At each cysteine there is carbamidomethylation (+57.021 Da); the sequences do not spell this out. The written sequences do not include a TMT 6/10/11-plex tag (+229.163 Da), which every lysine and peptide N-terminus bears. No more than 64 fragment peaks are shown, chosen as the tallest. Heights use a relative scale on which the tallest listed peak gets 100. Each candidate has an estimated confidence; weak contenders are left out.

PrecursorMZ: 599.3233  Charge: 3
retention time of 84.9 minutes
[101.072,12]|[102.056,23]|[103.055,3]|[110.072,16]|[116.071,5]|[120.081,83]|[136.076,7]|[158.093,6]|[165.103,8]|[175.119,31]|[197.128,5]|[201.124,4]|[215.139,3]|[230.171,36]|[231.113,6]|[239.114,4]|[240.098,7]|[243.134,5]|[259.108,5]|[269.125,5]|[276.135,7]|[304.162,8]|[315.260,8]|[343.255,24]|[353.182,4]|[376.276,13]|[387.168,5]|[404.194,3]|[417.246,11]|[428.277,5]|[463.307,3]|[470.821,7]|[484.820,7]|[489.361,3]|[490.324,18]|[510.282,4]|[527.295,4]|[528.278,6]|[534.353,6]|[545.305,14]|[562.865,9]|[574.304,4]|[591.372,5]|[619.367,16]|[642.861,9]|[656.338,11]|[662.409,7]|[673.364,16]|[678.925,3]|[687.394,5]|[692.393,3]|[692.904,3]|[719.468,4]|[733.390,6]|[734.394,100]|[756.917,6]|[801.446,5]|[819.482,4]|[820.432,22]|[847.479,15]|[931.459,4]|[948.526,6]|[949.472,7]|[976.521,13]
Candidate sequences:
#1 LFEDLEFQQLER - 99%
Modified residues: only the fixed ones
Elemental formula: C79[13C]4H127N18[15N]O25
Calculated mass: 1794.9355 Da
Precursor mass error: +7.0 ppm
Matched intensity: 72%
Cleavages seen: 11 of 11
Protein match: Pleckstrin homology-like domain family B member 1 (Phldb1, Q6PDH0)
Residues the ladder does not order: none
Annotation:
  101.072 Imm-Q
  102.056 Imm-E
  120.081 Imm-F
  158.093 y1-NH3
  175.119 y1
  215.139 internal-LE-CO
  230.171 tag ion
  243.134 internal-LE
  276.135 internal-FQ
  304.162 y2
  315.260 a1
  343.255 b1
  404.194 internal-FQQ
  417.246 y3
  490.324 b2
  527.295 y4-H2O
  528.278 y4-NH3
  545.305 y4
  591.372 a3
  619.367 b3
  656.338 y5-NH3
  673.364 y5
  734.394 b4
  819.482 a5
  820.432 y6
  847.479 b5
  931.459 y7-H2O
  948.526 a6
  949.472 y7
  976.521 b6

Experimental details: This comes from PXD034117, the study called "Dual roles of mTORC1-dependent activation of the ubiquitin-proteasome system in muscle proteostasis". Species sampled: Mus musculus. The sample: material: skeletal muscle. Cleavage enzyme: trypsin. These spectra were measured on Q Exactive HF.